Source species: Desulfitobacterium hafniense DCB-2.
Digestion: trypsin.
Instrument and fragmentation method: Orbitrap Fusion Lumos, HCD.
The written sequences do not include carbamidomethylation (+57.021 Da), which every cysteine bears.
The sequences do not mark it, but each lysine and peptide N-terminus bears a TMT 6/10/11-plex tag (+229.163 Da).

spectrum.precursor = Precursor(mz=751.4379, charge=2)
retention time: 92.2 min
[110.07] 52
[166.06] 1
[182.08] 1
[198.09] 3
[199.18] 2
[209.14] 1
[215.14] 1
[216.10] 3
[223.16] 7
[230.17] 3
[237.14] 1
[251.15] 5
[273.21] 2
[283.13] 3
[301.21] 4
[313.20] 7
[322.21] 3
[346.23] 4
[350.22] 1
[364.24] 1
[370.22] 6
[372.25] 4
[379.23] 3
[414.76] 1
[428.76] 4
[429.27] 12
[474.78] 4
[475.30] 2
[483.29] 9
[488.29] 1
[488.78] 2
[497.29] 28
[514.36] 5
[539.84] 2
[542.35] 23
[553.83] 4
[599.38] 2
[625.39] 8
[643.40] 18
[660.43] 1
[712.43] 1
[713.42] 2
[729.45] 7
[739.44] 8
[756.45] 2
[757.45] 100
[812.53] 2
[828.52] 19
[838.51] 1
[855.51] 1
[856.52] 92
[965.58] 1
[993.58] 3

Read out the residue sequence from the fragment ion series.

The precursor at m/z 751.4379 with charge 2+ has a neutral mass of 1500.861 Da.

b series, N-terminal residue first, counted from a proton (1.007):
b1 301.21: +300.20 = A with the terminal +229.16
b2 372.25: +71.04 = A
b3 429.27: +57.02 = G
b4 542.35: +113.08 = L/I
b5 643.40: +101.05 = T
b6 757.45: +114.05 = N
b7 856.52: +99.07 = V
b8 993.58: +137.06 = H
Last b ion to MH+ minus water: 490.28 = a gap (residues unknown)

Result: AAGLTNVH[490.28 Da], incomplete where a mass is shown. Any L could be I.

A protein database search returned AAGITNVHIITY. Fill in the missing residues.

490.28 Da is IITY, whose residues add up to 490.279.
Total: 1500.850 Da calculated, 1500.861 Da from the precursor.

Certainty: 99%
Peaks accounted for: y(1) (182.08), y(2) (283.13), b(1) (301.21), b(2) (372.25), b(3) (429.27), b(4) (542.35), b(5) (643.40), b(6) (757.45), b(7) (856.52), b(8) (993.58), b(8)(2+) (497.29), b(9)(2+) (553.83), b(5)-18 (625.39), b(6)-18 (739.44), b(7)-18 (838.51), b(8)-18(2+) (488.29), b(8)-17(2+) (488.78), a(1) (273.21), a(4) (514.36), a(6) (729.45), a(7) (828.52), a(8) (965.58), TN-18 internal (198.09), VH-28 internal (209.14), IT internal (215.14), TN internal (216.10), HI-28 internal (223.16), VH internal (237.14), HI internal (251.15), VHI internal (350.22), HII internal (364.24), immonium H (110.07), intact tag (230.17)